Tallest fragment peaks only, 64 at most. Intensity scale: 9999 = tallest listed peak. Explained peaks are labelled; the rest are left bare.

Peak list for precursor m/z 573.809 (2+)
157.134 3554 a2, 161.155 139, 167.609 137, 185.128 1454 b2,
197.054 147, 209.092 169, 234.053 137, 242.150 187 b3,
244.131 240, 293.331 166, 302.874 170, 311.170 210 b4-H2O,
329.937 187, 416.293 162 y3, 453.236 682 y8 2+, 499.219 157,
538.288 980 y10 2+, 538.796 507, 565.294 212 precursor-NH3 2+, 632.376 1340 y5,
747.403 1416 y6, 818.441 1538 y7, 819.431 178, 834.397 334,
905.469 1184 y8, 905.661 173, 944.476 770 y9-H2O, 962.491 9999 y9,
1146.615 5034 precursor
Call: ALGSADSELRK (confident)
PTMs: none; Backbone bonds with an ion: 7 of 10; Precursor neutral mass: 1145.603 Da

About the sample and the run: Species listed for the study: Spodoptera frugiperda and Trichoplusia ni. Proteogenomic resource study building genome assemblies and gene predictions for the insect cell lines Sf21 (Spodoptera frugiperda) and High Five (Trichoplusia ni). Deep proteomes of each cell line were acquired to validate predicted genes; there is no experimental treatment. Sample conditions: strain: High Five; material: cells; extract: tryptic peptides, high pH reversed-phase prefractionated; method: MaxQuant Andromeda peak list, HCD FTMS. enzyme=trypsin. Fragment peaks have been charge-reduced to 1+ wherever their charge could be determined.